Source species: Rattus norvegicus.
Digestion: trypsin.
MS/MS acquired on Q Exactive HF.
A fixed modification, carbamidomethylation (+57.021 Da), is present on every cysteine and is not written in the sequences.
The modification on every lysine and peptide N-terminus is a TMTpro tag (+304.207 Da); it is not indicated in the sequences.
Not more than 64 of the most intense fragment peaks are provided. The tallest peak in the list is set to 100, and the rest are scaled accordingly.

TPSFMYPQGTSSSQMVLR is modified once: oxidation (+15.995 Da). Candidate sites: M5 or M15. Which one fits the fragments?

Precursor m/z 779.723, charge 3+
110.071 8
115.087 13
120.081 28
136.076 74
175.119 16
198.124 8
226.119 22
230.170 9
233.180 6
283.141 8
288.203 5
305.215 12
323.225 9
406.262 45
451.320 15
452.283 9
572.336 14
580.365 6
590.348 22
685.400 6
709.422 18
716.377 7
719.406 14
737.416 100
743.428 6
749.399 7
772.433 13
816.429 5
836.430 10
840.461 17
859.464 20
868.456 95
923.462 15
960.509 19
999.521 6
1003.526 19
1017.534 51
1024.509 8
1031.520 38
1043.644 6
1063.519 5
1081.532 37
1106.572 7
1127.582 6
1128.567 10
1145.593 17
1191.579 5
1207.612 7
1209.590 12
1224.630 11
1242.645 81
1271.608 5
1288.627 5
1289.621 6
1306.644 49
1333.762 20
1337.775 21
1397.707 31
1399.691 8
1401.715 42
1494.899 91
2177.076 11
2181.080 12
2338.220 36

The modification lies on M15, hence TPSFMYPQGTSSSQM[Oxidation]VLR. The assignment to M15 agrees with b5 at 868.456, b6 at 1031.520 and y12 at 1306.644, while the assignment to M5 does not.

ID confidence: almost certain
Peak identities: 175.119 -> y1 +R; 288.203 -> y2 +L; 749.399 -> y6; 836.430 -> y7 +S; 923.462 -> y8 +S; 1024.509 -> y9 +T; 1081.532 -> y10 +G; 1209.590 -> y11 +Q; 1306.644 -> y12 +P; 406.262 -> b1 +T; 590.348 -> b3 +PS; 737.416 -> b4 +F; 868.456 -> b5 +M; 1031.520 -> b6 +Y; 1128.567 -> b7 +P; 685.400 -> y6-CH4SO; 772.433 -> y7-CH4SO; 859.464 -> y8-CH4SO; 960.509 -> y9-CH4SO; 1017.534 -> y10-CH4SO; 1063.519 -> y10-H2O; 1145.593 -> y11-CH4SO; 1191.579 -> y11-H2O; 1242.645 -> y12-CH4SO; 1288.627 -> y12-H2O; 1289.621 -> y12-NH3; 572.336 -> b3-H2O; 719.406 -> b4-H2O; 709.422 -> a4; 840.461 -> a5; 1003.526 -> a6; 198.124 -> int PQ-CO; 226.119 -> int PQ; 283.141 -> int PQG; 120.081 -> Imm-F; 136.076 -> Imm-Y; 305.215 -> whole tag